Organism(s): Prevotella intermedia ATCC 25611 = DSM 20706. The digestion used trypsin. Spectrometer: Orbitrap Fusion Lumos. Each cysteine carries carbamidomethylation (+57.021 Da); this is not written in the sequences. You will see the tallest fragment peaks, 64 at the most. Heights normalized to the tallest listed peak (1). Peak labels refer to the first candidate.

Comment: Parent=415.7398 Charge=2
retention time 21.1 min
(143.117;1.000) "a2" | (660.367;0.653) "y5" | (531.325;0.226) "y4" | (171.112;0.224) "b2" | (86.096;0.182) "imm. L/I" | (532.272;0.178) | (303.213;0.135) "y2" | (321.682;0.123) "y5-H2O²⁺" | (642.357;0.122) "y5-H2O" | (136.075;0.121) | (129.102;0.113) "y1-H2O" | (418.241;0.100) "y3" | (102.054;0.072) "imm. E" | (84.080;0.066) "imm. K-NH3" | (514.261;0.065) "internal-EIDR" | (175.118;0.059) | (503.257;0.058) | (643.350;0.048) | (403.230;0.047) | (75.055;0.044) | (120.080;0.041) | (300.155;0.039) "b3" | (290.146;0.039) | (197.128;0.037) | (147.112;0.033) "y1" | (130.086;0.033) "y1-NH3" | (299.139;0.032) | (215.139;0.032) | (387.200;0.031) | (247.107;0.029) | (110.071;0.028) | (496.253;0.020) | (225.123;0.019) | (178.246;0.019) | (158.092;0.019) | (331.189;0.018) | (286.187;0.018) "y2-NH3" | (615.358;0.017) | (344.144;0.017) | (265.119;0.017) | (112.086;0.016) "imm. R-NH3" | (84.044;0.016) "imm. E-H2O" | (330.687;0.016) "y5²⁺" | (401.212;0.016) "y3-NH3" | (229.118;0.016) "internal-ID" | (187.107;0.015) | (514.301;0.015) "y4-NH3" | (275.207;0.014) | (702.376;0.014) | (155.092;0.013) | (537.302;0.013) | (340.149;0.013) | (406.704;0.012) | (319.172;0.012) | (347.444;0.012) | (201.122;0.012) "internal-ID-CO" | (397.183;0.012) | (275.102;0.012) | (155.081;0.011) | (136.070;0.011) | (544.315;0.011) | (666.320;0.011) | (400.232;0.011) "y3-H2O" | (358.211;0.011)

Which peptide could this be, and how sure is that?
GIEIDRK (98%)